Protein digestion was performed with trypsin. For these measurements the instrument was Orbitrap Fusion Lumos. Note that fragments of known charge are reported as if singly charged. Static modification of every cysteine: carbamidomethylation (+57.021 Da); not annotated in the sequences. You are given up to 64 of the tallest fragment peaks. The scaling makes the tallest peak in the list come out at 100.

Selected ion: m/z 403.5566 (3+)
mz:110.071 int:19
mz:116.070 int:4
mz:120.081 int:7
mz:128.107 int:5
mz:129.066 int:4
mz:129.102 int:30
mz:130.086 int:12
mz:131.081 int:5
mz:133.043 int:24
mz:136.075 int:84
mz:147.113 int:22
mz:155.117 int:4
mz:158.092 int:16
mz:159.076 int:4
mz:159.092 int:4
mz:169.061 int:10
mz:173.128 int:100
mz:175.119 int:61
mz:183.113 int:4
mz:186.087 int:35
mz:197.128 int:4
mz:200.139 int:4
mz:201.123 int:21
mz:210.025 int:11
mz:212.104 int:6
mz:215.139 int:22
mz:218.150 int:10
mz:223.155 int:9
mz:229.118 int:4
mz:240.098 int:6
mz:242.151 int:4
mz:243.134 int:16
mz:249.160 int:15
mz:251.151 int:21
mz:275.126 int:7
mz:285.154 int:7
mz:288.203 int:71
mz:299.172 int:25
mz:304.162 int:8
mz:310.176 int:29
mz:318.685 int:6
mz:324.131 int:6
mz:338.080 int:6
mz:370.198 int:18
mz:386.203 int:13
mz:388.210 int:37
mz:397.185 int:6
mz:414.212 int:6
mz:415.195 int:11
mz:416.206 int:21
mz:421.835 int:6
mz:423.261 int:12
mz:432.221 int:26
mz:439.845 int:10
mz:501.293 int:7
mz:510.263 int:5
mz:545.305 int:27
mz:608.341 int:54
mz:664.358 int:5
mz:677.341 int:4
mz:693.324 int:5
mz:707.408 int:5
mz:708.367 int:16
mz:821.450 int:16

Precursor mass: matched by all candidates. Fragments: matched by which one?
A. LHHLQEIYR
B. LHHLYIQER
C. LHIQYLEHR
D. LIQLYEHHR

B.

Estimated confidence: confident
Fragment matches:
ion	m/z
imm(H)	110.071
imm(Y)	136.075
y1-NH3	158.092
y1	175.119
a2	223.155
b2	251.151
y2	304.162
b3-H2O	370.198
b3	388.210
y3-H2O	414.212
y3-NH3	415.195
y3	432.221
b4	501.293
y4	545.305
b5	664.358
y5	708.367
y6	821.450